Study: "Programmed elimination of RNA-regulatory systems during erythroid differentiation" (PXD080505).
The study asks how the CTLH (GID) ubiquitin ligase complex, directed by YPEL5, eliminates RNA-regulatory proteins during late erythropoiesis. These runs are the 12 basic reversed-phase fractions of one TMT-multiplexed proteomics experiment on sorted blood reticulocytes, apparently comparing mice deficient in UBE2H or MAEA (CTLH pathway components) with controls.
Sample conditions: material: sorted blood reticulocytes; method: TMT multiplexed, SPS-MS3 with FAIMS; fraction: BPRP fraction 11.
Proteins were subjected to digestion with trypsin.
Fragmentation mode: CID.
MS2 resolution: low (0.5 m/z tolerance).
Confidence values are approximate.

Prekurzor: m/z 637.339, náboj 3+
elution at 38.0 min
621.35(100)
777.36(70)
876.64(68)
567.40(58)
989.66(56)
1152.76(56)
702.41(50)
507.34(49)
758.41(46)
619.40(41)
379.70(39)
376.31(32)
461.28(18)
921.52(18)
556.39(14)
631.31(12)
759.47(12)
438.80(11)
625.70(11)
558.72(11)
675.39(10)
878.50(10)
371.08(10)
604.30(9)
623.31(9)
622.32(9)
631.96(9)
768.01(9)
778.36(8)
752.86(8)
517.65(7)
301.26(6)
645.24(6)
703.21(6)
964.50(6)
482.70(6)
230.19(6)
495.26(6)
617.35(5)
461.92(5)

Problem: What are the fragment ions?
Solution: 376.31 -> y1, 507.34 -> y2, 621.35 -> y3, 758.41 -> y4, 379.70 -> y4++, 921.52 -> y5, 461.28 -> y5++, 567.40 -> y7++, 777.36 -> b5, 438.80 -> b6++, 989.66 -> b7, 495.26 -> b7++, 1152.76 -> b8, 702.41 -> b10++, 768.01 -> b11++, 604.30 -> y3-NH3, 631.31 -> p-H2O+++, 622.32 -> y3 13C, 759.47 -> y4 13C, 778.36 -> b5 13C

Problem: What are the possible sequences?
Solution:
  (+229.16)-NNGFDVLYHNMK(+229.16) (prob. 99%)

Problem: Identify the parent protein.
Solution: F-BAR domain only protein 2 (Fcho2, Q3UQN2, Mus musculus), residues 15 to 26.